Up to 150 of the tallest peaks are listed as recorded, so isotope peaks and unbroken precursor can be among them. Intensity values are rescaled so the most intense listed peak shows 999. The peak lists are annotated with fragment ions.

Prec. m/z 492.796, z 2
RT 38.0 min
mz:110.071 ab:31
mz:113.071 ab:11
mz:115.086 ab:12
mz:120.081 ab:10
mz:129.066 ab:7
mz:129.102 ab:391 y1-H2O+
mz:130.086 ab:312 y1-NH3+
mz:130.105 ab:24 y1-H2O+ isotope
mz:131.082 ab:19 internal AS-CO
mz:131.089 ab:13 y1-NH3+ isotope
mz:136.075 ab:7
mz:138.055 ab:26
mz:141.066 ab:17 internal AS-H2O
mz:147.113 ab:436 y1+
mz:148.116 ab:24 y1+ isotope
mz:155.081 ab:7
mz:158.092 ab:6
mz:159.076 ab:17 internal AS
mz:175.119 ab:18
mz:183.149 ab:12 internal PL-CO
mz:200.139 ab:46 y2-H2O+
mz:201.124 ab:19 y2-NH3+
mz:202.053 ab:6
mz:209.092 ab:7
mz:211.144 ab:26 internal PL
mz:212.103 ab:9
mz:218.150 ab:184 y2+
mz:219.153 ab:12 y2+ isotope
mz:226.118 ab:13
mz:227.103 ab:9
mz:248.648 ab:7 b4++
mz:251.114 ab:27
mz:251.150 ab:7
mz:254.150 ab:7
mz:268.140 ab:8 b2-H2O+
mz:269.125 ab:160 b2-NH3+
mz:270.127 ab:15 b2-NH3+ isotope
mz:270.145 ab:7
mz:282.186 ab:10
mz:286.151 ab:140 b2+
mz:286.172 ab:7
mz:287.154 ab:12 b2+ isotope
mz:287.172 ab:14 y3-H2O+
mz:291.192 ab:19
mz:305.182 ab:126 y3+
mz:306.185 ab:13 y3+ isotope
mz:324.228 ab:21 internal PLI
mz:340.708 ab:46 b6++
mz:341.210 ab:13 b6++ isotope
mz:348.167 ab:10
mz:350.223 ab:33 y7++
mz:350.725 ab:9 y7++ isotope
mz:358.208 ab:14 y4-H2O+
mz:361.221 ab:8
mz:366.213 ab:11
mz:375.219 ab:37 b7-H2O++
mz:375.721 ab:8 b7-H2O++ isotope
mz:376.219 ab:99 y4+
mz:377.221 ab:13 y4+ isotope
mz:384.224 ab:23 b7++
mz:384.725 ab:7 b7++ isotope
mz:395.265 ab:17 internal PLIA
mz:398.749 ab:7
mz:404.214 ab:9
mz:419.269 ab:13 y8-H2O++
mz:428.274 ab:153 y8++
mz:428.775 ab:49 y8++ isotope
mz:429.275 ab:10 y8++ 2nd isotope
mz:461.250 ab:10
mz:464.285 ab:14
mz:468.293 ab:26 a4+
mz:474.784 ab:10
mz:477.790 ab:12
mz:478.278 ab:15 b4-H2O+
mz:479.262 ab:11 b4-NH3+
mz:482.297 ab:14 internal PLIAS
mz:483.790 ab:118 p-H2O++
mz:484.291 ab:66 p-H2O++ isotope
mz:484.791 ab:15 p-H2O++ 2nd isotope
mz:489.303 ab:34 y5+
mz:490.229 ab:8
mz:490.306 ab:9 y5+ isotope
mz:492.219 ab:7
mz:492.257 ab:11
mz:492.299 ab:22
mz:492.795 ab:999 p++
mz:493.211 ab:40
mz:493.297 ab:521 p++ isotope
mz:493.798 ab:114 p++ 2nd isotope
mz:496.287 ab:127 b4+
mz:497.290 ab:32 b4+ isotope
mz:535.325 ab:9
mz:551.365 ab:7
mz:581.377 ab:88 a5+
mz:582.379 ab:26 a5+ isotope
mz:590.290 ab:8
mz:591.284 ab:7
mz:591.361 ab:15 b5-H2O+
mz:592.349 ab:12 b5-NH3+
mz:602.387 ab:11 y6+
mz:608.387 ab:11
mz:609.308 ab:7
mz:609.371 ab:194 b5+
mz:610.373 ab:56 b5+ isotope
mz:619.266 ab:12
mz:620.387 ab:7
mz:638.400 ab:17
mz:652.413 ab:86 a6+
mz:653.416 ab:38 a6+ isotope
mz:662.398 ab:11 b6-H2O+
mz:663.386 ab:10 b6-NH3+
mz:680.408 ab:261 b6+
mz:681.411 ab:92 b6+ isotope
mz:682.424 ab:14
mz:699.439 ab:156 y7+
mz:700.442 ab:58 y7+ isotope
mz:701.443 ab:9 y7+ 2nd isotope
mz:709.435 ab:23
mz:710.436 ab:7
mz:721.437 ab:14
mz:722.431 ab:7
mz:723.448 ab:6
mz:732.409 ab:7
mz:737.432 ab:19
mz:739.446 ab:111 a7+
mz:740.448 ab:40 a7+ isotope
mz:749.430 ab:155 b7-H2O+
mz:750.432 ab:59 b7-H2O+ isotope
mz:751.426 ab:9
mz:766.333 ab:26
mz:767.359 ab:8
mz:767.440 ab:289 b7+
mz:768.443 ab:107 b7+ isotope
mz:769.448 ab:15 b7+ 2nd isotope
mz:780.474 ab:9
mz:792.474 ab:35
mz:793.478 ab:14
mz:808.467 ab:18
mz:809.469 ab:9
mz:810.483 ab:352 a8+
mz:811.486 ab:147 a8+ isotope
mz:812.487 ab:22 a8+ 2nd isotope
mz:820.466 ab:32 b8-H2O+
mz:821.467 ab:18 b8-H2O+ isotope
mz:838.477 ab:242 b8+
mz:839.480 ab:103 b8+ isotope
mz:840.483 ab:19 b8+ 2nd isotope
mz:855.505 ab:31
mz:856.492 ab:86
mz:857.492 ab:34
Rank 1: ERPLIASAK
Reliability: high
Modifications: none
Share of listed intensity explained: 89%
Bonds covered: 8 of 8
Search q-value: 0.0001
Species: Dehalobacter restrictus
Residues whose order the peaks leave open: none

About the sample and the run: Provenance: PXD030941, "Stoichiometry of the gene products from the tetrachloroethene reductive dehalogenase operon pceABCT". Source species: Dehalobacter restrictus. Sonication lysis, ultracentrifugation into soluble and membrane fractions, RapiGest, reduction/alkylation, Trypsin/LysC digestion, C18 stage tip; nanoLC C18 150 min gradient on Orbitrap Exploris 480, DDA top10 HCD. Protease: trypsin. Precursors were fragmented using HCD; instrument: Orbitrap Exploris 480.